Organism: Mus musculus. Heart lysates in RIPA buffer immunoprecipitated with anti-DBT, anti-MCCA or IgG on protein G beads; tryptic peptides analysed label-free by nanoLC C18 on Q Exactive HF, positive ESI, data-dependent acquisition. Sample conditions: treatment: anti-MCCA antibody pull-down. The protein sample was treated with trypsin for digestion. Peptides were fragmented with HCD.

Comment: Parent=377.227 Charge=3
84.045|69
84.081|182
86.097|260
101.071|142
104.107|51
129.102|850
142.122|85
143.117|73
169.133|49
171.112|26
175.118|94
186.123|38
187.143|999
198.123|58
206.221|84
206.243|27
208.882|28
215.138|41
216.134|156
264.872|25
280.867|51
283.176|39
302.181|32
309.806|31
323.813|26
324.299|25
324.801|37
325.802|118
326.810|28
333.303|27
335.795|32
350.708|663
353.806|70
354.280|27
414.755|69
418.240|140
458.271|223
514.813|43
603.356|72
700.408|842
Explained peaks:
175.12	y1 +R
418.24	y4 +GSV
603.36	y5 +K[Carbamidomethyl]
302.18	y5^2+
700.41	y6 +P
350.71	y6^2+
414.76	y7^2+ +K
458.27	y8^2+ +S
514.81	y9^2+ +I
215.14	b2 +TI
187.14	a2
198.12	internal SK-H2O
216.13	internal SK
283.18	internal PK[Carbamidomethyl]
84.08	immonium K-NH3
86.10	immonium L/I
Peptide: TISKPK[Carbamidomethyl]GSVR
Probability: 75%
Measured neutral mass: 1128.659 Da